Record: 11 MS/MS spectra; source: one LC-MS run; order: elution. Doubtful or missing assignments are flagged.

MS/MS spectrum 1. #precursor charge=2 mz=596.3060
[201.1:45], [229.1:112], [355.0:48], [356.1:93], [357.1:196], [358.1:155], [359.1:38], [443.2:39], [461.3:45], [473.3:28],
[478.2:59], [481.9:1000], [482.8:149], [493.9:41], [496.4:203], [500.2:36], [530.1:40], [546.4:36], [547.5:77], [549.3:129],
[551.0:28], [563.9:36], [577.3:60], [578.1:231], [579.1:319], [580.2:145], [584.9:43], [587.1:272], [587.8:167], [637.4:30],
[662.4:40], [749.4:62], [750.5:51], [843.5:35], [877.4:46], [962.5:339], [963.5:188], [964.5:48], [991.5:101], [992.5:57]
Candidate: SLNQSLAEW[+15.9949]K (75%)
Peak labels:
* 478.2 = y3
* 549.3 = y4
* 662.4 = y5
* 749.4 = y6
* 877.4 = y7
* 991.5 = y8
* 496.4 = y8^2+
* 201.1 = b2
* 443.2 = b4
* 843.5 = b8
* 992.5 = y8 iso1

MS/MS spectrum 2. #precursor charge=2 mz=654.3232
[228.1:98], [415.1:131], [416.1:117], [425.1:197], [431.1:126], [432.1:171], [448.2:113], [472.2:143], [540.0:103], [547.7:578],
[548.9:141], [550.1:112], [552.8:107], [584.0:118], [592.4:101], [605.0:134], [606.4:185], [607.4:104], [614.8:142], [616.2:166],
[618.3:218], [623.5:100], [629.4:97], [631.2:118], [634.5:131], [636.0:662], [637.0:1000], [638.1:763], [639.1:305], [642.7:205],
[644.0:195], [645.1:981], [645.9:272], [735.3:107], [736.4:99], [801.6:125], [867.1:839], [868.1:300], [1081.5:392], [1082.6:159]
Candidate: unassigned

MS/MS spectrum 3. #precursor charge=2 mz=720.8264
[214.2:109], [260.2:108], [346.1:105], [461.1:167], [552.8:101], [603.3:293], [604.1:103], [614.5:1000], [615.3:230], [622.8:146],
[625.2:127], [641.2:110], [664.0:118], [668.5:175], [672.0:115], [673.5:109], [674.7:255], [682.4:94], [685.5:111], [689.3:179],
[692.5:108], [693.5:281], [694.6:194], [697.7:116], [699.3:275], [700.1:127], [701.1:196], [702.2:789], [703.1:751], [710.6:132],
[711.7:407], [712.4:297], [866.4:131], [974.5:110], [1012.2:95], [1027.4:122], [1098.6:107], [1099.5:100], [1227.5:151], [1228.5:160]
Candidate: NVEAM[+31.9898]NFADIER (40%)
Peak labels:
* 603.3 = y5
* 1027.4 = y8
* 1098.6 = y9
* 1227.5 = y10
* 614.5 = y10^2+
* 664.0 = y11^2+
* 214.2 = b2
* 711.7 = p-18^2+
* 604.1 = y5 iso1

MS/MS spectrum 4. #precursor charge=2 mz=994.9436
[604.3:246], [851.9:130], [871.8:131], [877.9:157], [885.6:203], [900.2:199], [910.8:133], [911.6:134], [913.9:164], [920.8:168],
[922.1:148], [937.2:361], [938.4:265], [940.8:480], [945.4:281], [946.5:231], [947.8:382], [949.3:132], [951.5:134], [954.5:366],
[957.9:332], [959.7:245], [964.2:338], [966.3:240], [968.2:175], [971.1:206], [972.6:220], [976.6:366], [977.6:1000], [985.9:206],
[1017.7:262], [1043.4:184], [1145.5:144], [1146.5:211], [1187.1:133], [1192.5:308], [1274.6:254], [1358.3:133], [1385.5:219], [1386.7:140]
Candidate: M[+31.9898]TDSFTEQADQVTAEVGK (40%)
Peak labels:
* 604.3 = y6
* 946.5 = y9
* 1145.5 = y11
* 1274.6 = y12
* 1043.4 = b9
* 1385.5 = b12
* 985.9 = p-18^2+
* 1386.7 = b12 iso1

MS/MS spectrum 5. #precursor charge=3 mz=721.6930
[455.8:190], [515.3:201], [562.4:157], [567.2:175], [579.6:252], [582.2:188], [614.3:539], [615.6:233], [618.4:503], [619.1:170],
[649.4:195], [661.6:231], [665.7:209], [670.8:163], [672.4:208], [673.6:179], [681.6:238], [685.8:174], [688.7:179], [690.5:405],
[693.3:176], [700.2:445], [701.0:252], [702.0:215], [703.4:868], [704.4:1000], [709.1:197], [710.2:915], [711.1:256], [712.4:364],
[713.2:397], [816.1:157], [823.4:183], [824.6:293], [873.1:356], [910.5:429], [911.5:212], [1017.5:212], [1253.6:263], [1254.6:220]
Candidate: LGTDQPLDQATISLQM[+31.9898]GTNK (40%)
Peak labels:
* 582.2 = y5
* 710.2 = y6
* 823.4 = y7
* 910.5 = y8
* 455.8 = y8^2+
* 515.3 = b5
* 1253.6 = b12
* 670.8 = b13^2+
* 873.1 = b16^2+
* 693.3 = y6-17
* 816.1 = y15-18^2+
* 618.4 = b12-18^2+
* 711.1 = y6 iso1
* 911.5 = y8 iso1
* 1254.6 = b12 iso1

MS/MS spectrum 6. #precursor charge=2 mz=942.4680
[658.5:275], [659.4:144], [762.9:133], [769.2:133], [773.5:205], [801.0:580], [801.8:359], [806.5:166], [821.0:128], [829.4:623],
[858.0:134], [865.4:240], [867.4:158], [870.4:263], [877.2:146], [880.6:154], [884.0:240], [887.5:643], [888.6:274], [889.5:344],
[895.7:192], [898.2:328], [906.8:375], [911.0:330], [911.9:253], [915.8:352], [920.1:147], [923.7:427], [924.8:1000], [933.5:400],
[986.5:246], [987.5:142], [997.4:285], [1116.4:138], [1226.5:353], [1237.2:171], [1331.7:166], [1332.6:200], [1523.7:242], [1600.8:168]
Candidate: ILYM[+31.9898]TDEVNDPSLTIK (90%)
Peak labels:
* 658.5 = y6
* 773.5 = y7
* 887.5 = y8
* 986.5 = y9
* 1331.7 = y12
* 829.4 = y14^2+
* 769.2 = b6
* 898.2 = b7
* 997.4 = b8
* 1226.5 = b10
* 1523.7 = b13
* 870.4 = a7 or y8-17
* 933.5 = p-18^2+
* 659.4 = y6 iso1
* 888.6 = y8 iso1
* 987.5 = y9 iso1

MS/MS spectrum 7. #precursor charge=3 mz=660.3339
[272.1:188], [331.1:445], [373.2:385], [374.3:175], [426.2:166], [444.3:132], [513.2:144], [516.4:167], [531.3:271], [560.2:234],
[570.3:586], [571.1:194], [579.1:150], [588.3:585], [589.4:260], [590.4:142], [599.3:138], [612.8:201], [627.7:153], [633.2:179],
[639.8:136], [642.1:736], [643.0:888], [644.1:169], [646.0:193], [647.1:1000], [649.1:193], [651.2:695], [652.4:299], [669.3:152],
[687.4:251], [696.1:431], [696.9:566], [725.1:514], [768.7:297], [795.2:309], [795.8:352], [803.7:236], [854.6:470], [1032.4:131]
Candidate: LLEM[+15.9949]EEQ[+0.9840]AAFLVGSATPR (75%)
Peak labels:
* 272.1 = y2
* 373.2 = y3
* 444.3 = y4
* 531.3 = y5
* 588.3 = y6
* 687.4 = y7
* 1032.4 = b9
* 647.1 = b11^2+
* 696.1 = b12^2+
* 725.1 = b13^2+
* 768.7 = b14^2+
* 854.6 = b16^2+
* 426.2 = y4-18
* 513.2 = y5-18
* 669.3 = y7-18
* 795.2 = b15-18^2+
* 589.4 = y6 iso1

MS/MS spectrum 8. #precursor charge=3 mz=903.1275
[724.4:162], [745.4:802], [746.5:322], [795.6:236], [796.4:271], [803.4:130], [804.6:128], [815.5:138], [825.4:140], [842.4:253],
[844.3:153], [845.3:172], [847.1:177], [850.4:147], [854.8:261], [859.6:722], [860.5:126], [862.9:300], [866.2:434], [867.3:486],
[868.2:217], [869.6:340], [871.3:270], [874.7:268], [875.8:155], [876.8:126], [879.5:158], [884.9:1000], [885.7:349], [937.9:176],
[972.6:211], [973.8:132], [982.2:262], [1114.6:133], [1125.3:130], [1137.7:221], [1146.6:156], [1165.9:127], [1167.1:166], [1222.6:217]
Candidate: no confident match

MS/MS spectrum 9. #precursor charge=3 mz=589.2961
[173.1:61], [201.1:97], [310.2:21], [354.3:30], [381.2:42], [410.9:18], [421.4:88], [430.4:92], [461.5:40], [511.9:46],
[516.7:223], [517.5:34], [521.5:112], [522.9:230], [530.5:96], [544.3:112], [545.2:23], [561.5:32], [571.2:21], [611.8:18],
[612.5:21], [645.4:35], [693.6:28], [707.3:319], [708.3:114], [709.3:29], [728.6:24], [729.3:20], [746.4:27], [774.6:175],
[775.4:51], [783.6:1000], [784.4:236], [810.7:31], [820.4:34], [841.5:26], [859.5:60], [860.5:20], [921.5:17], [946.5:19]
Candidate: SIPAYLAETLYYAM[+31.9898]K (90%)
Peak labels:
* 310.2 = y2
* 381.2 = y3
* 544.3 = y4
* 707.3 = y5
* 354.3 = y5^2+
* 820.4 = y6
* 921.5 = y7
* 461.5 = y7^2+
* 561.5 = y9^2+
* 783.6 = y13^2+
* 201.1 = b2
* 645.4 = b6
* 946.5 = b9
* 530.5 = b10^2+
* 693.6 = b12^2+
* 810.7 = b14^2+
* 516.7 = y8-18^2+
* 774.6 = y13-18^2+
* 521.5 = b10-18^2+
* 173.1 = a2
* 545.2 = y4 iso1
* 708.3 = y5 iso1

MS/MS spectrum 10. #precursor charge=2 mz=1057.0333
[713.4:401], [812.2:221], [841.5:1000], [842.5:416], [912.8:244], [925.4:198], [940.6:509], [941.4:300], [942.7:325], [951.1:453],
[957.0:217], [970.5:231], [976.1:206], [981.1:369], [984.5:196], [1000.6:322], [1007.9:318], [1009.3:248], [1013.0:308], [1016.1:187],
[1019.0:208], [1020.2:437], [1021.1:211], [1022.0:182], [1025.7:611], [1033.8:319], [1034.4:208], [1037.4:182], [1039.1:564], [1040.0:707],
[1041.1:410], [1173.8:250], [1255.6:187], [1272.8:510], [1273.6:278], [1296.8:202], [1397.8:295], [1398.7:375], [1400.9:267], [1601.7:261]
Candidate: VLLDAGFTNELVQNYW[+15.9949]SK (35%)
Peak labels:
* 713.4 = y5
* 841.5 = y6
* 940.6 = y7
* 1296.8 = y10
* 1397.8 = y11
* 951.1 = y16^2+
* 1007.9 = y17^2+
* 1173.8 = b11
* 1272.8 = b12
* 1400.9 = b13
* 842.5 = y6 iso1
* 941.4 = y7 iso1
* 1273.6 = b12 iso1

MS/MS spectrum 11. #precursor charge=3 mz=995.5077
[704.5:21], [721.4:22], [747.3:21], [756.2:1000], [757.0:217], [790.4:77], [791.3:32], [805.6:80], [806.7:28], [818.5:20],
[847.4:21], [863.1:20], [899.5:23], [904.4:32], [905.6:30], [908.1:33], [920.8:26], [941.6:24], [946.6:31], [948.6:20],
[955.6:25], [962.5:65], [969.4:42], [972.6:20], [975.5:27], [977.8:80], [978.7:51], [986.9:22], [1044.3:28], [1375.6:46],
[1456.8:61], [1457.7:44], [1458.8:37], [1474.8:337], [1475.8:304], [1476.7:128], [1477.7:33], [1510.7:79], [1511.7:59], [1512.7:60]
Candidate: no confident match

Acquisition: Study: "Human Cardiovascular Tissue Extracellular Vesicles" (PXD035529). Sample conditions: organism: Homo sapiens; material: carotid artery tissue extracellular vesicles. Proteins were subjected to digestion with trypsin. Spectra were recorded on Orbitrap Fusion Lumos using CID fragmentation. Fragments were measured at unit resolution, so match them within 0.5 m/z.